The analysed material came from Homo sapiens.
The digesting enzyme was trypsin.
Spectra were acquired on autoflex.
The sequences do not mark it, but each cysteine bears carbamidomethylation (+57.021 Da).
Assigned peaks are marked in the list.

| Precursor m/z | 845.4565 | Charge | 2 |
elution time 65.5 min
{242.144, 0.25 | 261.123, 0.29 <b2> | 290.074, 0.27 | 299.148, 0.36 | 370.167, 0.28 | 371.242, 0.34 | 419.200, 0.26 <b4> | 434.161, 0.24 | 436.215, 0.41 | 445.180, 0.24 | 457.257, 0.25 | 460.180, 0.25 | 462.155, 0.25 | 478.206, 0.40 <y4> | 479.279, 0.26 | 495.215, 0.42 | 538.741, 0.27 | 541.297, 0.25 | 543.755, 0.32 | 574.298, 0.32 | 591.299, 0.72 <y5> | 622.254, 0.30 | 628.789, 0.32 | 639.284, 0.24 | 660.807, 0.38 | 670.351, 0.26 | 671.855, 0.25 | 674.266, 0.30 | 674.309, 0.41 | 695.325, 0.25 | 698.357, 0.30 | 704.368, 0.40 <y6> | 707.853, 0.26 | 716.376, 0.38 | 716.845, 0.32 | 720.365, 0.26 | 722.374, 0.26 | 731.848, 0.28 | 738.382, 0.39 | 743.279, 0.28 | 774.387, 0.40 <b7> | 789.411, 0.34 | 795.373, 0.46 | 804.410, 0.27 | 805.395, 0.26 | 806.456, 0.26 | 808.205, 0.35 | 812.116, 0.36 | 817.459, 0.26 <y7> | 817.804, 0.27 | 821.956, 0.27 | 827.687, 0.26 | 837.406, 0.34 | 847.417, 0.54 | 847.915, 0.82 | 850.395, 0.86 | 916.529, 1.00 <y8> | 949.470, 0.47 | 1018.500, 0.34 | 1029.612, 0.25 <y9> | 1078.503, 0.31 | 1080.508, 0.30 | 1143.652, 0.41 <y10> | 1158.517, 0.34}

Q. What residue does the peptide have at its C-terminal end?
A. Lysine, i.e. K.

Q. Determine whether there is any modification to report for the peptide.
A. Yes. What should be reported: oxidation on M1.

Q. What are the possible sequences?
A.
- M(+15.99)LASQNIVIILCGNK - confident, 99%

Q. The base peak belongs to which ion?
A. The peak at m/z 916.529 is the ion y8, which here means the last 8 residues (VIILCGNK), charge 1+.

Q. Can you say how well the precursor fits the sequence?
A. By calculation the m/z is 845.4550, which means an error of +1.8 ppm.